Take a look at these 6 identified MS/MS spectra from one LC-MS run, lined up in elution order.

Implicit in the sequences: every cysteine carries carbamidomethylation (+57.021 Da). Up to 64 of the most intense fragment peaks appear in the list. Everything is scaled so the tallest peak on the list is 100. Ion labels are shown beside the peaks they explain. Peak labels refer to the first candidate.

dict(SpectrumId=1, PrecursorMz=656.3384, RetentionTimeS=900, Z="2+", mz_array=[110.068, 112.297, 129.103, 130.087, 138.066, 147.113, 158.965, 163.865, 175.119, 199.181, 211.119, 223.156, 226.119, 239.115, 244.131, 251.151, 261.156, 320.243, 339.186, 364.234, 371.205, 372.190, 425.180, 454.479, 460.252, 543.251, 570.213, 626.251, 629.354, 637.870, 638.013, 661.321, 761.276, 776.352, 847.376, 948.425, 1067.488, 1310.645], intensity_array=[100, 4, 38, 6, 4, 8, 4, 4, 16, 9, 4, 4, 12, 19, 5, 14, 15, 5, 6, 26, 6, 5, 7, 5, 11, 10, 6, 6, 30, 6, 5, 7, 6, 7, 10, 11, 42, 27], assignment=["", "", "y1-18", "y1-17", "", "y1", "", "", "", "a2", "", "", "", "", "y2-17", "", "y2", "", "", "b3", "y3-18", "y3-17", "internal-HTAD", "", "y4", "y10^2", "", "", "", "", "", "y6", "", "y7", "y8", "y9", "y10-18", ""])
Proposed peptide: ILHTADSNAQNK
Reliability: very high, 99%
Competing matches: none in contention

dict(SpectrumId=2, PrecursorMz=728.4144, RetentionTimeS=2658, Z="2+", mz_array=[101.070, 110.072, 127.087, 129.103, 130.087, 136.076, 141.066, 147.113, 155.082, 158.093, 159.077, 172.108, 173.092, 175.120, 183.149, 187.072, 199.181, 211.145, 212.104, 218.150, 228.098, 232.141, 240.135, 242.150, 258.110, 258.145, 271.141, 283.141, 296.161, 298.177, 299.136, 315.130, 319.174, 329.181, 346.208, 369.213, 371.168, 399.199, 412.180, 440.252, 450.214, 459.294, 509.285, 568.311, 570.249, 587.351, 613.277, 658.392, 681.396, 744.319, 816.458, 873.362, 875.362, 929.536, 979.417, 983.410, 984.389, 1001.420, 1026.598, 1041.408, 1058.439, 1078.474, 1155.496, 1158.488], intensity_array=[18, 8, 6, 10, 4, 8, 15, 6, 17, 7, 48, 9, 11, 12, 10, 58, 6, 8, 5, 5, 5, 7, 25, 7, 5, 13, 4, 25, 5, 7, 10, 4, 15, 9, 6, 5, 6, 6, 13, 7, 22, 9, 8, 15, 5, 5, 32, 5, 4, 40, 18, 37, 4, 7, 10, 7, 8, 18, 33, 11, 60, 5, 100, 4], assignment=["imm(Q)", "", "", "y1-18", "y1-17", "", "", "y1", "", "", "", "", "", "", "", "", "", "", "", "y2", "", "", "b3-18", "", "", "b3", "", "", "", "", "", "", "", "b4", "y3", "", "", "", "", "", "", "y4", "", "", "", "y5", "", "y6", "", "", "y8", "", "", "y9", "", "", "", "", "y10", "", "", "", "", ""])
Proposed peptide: GSIATPLSAAQIQAK
Reliability: very high, 99%
Competing matches: none in contention
Probable second peptide in the scan: GELPGQEMYMSGR (2+), giving y1 175.12, b2 187.07, y2 232.14, y3 319.17, y4 450.21, y5 613.28, y6 744.32, y7 873.36, y8 1001.42, y9 1058.44, y10 1155.50

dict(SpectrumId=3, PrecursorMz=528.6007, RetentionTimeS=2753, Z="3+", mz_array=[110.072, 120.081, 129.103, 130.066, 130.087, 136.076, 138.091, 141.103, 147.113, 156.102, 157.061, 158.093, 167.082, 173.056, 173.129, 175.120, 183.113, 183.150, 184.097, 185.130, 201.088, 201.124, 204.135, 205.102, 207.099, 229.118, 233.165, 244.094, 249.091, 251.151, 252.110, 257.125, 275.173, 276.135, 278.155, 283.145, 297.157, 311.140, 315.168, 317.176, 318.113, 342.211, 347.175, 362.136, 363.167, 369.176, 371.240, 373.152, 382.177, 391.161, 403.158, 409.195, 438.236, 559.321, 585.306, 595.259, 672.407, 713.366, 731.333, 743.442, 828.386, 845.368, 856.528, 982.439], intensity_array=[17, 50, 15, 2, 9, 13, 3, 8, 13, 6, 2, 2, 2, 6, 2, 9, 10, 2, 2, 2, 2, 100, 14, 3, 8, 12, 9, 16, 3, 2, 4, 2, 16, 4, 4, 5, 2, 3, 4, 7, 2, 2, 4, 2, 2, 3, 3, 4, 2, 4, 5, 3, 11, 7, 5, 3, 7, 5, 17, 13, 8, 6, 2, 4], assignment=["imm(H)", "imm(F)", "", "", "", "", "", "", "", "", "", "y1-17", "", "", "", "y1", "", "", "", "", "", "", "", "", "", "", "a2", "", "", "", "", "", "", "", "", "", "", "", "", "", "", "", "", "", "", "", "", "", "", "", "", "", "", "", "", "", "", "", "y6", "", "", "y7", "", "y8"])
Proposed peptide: FIDLLHNPSENER
Reliability: high, 90%
Competing matches: none in contention
Probable second peptide in the scan: DLDGAFYAGK (2+), giving y1 147.11, y2 204.14, b2 229.12, y3 275.17, y4 438.24, y5 585.31, y7 713.37, y8 828.39

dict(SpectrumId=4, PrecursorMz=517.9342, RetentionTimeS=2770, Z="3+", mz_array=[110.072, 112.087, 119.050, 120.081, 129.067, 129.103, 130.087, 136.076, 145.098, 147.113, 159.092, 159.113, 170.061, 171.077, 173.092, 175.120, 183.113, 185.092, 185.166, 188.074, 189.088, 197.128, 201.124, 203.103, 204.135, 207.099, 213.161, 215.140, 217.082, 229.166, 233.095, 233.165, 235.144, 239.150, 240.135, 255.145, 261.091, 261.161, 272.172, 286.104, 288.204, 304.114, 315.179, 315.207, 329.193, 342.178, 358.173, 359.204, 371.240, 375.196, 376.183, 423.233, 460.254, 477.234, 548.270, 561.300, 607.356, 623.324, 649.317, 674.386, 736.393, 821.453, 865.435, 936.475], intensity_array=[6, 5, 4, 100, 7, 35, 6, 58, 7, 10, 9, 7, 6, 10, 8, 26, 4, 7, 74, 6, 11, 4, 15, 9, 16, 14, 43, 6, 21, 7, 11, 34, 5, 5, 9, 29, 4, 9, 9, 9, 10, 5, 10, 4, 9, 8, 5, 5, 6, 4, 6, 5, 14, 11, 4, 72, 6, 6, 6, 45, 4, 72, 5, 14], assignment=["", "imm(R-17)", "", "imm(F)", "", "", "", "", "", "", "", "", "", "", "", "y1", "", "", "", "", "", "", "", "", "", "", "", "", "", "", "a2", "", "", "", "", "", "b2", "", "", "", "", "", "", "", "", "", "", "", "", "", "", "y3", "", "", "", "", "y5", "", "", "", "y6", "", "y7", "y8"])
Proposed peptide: MEVQKAEEALFTR
Reliability: very high, 99%
Competing matches: none in contention

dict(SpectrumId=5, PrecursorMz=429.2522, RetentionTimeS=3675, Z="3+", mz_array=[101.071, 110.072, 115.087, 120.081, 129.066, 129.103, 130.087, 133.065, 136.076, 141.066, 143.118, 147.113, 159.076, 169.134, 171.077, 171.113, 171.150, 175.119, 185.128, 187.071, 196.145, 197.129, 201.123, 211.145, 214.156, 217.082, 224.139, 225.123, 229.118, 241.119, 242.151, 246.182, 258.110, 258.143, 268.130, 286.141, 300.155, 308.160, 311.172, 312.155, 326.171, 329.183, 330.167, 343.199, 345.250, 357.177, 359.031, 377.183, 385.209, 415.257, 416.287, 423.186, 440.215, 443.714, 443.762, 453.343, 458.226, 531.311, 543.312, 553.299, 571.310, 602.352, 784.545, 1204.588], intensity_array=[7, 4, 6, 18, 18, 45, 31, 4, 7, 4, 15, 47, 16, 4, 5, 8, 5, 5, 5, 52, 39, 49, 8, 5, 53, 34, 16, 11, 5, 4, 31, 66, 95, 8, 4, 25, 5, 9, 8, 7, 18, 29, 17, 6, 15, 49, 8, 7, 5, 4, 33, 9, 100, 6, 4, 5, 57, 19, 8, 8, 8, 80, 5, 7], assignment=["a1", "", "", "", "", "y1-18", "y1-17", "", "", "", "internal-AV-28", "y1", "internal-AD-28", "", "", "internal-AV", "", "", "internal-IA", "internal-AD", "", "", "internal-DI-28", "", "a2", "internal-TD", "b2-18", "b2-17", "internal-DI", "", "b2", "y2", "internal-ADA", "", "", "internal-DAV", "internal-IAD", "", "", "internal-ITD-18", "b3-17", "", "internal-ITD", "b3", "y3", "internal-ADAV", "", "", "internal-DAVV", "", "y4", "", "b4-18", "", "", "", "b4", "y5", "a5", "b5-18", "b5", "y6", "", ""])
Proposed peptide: QITDIIADAVVK
Reliability: very high, 99%
Competing matches: none in contention

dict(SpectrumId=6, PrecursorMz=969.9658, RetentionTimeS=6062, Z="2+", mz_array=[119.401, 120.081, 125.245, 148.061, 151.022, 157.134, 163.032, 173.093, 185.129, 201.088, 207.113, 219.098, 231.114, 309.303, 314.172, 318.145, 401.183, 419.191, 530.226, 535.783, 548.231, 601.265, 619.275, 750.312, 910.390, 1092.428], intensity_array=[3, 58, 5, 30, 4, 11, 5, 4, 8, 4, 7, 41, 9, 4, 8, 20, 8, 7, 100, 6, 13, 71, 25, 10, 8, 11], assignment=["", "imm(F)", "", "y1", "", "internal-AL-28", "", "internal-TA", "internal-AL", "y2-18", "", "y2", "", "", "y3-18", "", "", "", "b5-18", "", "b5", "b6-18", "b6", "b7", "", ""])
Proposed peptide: (-17.03)-QTSFTAMMQTALEAIIAE
Reliability: high, 90%
Competing matches: none in contention

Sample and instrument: Recorded for this sample: material: cell pellet. The enzyme used for digestion was trypsin. The data come from Q Exactive.